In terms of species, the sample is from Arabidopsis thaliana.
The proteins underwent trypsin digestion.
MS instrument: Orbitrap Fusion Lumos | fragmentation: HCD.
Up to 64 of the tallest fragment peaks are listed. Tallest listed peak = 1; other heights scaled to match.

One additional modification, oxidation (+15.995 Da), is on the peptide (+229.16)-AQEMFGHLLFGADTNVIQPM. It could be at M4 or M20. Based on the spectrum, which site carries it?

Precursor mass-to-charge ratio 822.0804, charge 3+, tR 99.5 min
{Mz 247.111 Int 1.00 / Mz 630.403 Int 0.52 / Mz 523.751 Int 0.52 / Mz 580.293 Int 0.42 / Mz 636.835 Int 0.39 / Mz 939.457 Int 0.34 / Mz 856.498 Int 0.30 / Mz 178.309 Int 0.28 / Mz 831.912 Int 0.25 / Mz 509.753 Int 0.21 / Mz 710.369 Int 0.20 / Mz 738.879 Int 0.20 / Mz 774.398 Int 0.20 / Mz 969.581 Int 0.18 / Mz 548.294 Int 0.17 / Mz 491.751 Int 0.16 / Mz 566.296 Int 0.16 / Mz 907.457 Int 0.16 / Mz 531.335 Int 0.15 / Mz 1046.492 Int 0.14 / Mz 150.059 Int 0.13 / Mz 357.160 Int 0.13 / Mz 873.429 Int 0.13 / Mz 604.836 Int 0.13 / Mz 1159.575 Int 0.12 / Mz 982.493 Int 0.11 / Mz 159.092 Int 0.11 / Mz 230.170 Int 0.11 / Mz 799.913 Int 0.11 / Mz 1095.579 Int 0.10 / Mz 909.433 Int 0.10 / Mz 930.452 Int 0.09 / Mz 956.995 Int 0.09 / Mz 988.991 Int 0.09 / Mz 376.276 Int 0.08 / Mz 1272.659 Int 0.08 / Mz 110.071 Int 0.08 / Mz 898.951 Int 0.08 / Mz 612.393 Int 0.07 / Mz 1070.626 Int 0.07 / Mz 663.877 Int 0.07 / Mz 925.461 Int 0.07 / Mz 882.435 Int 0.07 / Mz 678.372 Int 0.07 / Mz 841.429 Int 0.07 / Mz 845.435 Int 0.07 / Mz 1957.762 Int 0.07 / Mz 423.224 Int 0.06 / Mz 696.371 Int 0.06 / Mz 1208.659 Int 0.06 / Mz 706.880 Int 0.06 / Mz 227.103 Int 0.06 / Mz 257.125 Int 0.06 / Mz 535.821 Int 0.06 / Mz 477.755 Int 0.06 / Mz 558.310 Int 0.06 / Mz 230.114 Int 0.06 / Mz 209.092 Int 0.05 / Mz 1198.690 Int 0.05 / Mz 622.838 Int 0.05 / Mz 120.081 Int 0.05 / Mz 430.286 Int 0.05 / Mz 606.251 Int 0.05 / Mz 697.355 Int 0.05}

The answer is M4, corresponding to (+229.16)-AQEM(+15.99)FGHLLFGADTNVIQPM. Agreement with y2 at 247.111, b7++ at 523.751 and b8++ at 580.293 is found for M4 but not for M20.

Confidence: 99%
Peaks accounted for:
- 110.071: H immonium
- 120.081: F immonium
- 150.059: y1
- 230.170: cleaved tag
- 247.111: y2
- 357.160: y3-H2O
- 523.751: b7++
- 558.310: b3
- 580.293: b8++
- 636.835: b9++
- 710.369: b10++
- 738.879: b11++
- 774.398: b12++
- 831.912: b13++
- 845.435: b6-CH4SO
- 873.429: b14-H2O++
- 882.435: b14++
- 909.433: b6
- 930.452: b15-H2O++
- 939.457: b15++
- 982.493: b7-CH4SO
- 988.991: b16++
- 1046.492: b7
- 1095.579: b8-CH4SO
- 1159.575: b8
- 1208.659: b9-CH4SO
- 1272.659: b9